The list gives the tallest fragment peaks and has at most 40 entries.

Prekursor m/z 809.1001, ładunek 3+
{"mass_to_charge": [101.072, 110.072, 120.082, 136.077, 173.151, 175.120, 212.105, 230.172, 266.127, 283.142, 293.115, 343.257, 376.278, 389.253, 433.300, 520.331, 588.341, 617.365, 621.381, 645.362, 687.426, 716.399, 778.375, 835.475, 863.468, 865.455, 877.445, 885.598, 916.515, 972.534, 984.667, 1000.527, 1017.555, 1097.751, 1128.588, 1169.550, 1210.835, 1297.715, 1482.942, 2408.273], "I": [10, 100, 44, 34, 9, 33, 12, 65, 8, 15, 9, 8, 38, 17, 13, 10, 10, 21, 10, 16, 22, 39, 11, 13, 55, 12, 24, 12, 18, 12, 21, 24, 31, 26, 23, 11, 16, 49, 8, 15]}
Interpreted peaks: y1 175.120, y3 389.253, y5 617.365, y8 916.515, y12 1297.715, b3 588.341, b4 645.362, b5 716.399, b6 863.468, b7 1000.527, b8 1128.588, a6 835.475, a7 972.534, internal PN 212.105, internal HQ 266.127, internal PNA 283.142, imm(Q) 101.072, imm(H) 110.072, imm(F) 120.082, cleaved tag 230.172
Peptide candidates:
- [TMT6plex]-NMIGAFHQPNAVIADIDTLR [99%]
Chemical formula: C104[13C]4H174N29[15N]O31S
Precursor error: -0.1 ppm
Protein: 3-dehydroquinate synthase (aroB, Q0K669)
Organism: Cupriavidus necator
Measured neutral mass: 2424.278 Da

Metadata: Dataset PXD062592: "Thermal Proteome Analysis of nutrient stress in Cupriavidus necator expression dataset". The sample is from Cupriavidus necator H16. Digestion enzyme: trypsin. Spectra were acquired on Q Exactive. Processing: isotope clusters collapsed and converted to charge 1; other peaks left as measured.